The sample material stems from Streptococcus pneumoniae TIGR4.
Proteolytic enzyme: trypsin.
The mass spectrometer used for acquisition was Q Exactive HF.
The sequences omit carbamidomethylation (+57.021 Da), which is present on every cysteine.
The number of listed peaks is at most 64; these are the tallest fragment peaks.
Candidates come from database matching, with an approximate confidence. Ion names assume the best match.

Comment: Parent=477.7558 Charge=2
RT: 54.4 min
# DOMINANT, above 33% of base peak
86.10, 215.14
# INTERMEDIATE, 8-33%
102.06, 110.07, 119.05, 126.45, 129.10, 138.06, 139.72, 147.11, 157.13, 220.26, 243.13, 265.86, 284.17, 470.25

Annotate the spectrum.
147.11 (y1); 284.17 (y2); 470.25 (y3); 243.13 (b2); 129.10 (y1-H2O); 215.14 (a2); 86.10 (imm(L/I)); 102.06 (imm(E)); 110.07 (imm(H))

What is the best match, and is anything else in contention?
LELEWHK
ID confidence: 95%
Not ruled out: n/a

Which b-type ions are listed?
b2.

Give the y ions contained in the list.
y1, y2 and y3.

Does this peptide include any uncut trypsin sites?
No site was missed.